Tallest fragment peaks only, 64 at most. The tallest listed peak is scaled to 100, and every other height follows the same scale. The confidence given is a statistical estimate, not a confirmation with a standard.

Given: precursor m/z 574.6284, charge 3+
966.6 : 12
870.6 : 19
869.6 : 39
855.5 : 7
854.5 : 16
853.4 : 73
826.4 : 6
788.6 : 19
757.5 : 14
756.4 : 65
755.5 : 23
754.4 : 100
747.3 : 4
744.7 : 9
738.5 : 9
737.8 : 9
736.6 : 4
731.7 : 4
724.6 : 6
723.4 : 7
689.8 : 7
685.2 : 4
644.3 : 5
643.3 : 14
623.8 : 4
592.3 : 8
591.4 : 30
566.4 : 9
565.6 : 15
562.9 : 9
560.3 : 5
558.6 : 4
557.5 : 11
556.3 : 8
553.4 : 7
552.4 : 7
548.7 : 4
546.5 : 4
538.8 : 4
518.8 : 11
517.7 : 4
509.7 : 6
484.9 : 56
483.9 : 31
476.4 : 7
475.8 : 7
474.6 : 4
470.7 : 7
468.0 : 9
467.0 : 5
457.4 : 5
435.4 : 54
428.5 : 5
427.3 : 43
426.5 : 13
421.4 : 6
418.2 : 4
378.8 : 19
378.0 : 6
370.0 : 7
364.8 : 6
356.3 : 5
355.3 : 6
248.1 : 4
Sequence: DRGQDALIVYDDLTK
Probability correct: 99%
PTMs: none | Elemental formula: C74H120N20O27 | Calculated mass: 1720.8632 Da | Precursor mass error: +0.1 ppm | Intensity explained: 73% | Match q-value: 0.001 | Precursor neutral mass: 1720.863 Da | Stretches of unproven order: D1-A6, D12-L13
Assigned peaks: {"y2+": 248.1, "b7++": 378.8, "b8-H2O++": 426.5, "y7++": 427.3, "b8++": 435.4, "y8++": 483.9, "b9++": 484.9, "b10-H2O++": 557.5, "y5+": 591.4, "y5+ isotope": 592.3, "b11++": 623.8, "b6+": 643.3, "b6+ isotope": 644.3, "b13++": 737.8, "y6+": 754.4, "y6+ isotope": 755.5, "b7+": 756.4, "b7+ isotope": 757.5, "b14++": 788.6, "y7+": 853.4, "y7+ isotope": 854.5, "b8+": 869.6, "b8+ isotope": 870.6, "y8+": 966.6}

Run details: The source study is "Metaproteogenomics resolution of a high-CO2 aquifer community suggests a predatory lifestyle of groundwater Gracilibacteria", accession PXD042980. Conditions of this sample: organism: groundwater microbial community; material: filtered groundwater biomass; setting: high-CO2 cold-water geyser groundwater; extract: SDS protein extract, in-gel tryptic digest. Cleavage enzyme: trypsin. Which instrument and fragmentation? LTQ Orbitrap Elite and CID. Fragment masses are of low resolution, good to about 0.5 m/z.